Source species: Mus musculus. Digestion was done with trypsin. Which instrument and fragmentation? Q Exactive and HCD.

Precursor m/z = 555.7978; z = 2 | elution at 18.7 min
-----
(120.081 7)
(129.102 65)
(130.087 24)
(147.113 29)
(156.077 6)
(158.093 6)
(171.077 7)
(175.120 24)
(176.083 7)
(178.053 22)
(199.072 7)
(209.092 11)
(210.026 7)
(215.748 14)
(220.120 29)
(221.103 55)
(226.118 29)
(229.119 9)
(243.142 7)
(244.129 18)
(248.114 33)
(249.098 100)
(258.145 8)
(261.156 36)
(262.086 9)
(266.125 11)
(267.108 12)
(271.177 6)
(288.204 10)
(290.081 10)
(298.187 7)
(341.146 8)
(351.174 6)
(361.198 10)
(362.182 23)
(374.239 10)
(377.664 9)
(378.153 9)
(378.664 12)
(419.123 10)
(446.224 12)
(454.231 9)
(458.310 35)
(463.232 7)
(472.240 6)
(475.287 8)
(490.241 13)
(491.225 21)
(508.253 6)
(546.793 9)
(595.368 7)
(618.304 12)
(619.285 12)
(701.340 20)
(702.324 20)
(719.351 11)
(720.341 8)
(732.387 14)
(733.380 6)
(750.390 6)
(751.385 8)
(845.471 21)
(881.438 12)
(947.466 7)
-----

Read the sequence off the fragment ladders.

With a charge of 2+, the precursor at m/z 555.7978 amounts to 1109.581 Da as a neutral molecule.

With water plus a proton (19.018) as the starting point, the y ladder from the C-terminus reads:
y1 147.113: +128.095 = K
y2 261.156: +114.043 = N
y3 374.239: +113.083 = L/I
y4 475.287: +101.048 = T
y6 732.387: +257.100 = maybe A + W, or C(+57.02) + P, or E + Q; order not shown
y7 845.471: +113.084 = L/I
The whole peptide (MH+) lies 265.12 above the last y ion, matching maybe H + Q; order not shown

b series, N-terminal end first, starting from the mass of a proton (1.007):
b2 266.125: +265.118 = maybe H + Q; order not shown
b4 508.253: +242.128 = maybe E + L/I, or K + N; order not shown

The complement of y 732.387 lies 129.04 from b 508.253: E
The complement of y 475.287 lies 128.06 from b 508.253: Q

Sequence with mass gaps: [265.118]LEQTLNK. L = Leu or Ile.

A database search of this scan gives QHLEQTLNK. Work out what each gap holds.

QH weighs 265.117, for the gap of 265.118.
Calculated mass 1109.583 Da; observed 1109.581 Da.

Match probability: 99%
Marked peaks: 147.113 y(1), 261.156 y(2), 374.239 y(3), 475.287 y(4), 732.387 y(6), 845.471 y(7), 266.125 b(2), 508.253 b(4), 129.102 y(1)-H2O, 130.087 y(1)-NH3, 244.129 y(2)-NH3, 248.114 b(2)-H2O, 249.098 b(2)-NH3, 361.198 b(3)-H2O, 362.182 b(3)-NH3, 490.241 b(4)-H2O, 491.225 b(4)-NH3, 618.304 b(5)-H2O, 619.285 b(5)-NH3, 719.351 b(6)-H2O, 947.466 b(8)-NH3, 546.793 prec-H2O²⁺, 472.240 internal-LEQT